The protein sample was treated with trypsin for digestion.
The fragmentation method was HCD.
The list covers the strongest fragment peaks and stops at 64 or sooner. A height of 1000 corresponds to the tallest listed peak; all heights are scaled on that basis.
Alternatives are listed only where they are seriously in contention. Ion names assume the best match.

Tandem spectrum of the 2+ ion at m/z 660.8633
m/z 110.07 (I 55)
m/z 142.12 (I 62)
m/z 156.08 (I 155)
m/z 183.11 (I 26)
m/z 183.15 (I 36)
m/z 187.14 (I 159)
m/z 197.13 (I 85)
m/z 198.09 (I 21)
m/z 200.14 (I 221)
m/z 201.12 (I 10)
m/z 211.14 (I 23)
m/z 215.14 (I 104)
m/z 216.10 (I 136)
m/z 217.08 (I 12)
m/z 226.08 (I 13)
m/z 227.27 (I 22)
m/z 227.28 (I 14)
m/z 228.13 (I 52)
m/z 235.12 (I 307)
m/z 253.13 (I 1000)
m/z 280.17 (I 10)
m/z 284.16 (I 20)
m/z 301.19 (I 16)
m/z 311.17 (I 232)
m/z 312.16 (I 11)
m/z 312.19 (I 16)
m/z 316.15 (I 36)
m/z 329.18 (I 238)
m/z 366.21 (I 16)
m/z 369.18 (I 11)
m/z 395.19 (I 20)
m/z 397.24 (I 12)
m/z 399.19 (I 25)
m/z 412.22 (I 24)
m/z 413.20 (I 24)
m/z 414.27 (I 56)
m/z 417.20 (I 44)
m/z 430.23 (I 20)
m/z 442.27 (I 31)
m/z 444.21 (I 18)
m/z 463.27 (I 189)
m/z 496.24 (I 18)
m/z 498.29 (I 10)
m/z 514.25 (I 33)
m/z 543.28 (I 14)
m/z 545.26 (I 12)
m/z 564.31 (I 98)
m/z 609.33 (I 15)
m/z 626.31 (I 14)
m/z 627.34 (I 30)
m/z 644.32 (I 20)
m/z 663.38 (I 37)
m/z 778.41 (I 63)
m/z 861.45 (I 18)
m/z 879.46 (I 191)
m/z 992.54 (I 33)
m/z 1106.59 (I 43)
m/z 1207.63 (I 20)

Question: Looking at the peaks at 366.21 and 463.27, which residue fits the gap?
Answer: gap=97.06; residue=proline (P); residue mass=97.05

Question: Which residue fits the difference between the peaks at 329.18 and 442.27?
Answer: The gap is 113.09, which matches leucine or isoleucine (L/I), residue mass 113.08.

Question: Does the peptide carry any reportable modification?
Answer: No, nothing to report.

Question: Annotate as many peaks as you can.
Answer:
156.08 y1 +H
253.13 y2 +P
366.21 y3 +I
463.27 y4 +P
564.31 y5 +T
663.38 y6 +V
778.41 y7 +D
879.46 y8 +T
992.54 y9 +I
1106.59 y10 +N
1207.63 y11 +T
215.14 b2 +IT
329.18 b3 +N
442.27 b4 +I
235.12 y2-H2O
861.45 y8-H2O
197.13 b2-H2O
311.17 b3-H2O
312.16 b3-NH3
187.14 a2
301.19 a3
414.27 a4
183.11 internal VT-H2O
183.15 internal PI-CO
198.09 internal TN-H2O
200.14 internal NI-CO
201.12 internal VT
211.14 internal PI
216.10 internal TN
217.08 internal TD
228.13 internal NI
312.19 internal TPI
316.15 internal TDV
413.20 internal DVTP
417.20 internal TDVT
430.23 internal TNIT
444.21 internal NITD
110.07 H immonium

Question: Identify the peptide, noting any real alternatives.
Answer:
#1 ITNITDVTPIPH [confident]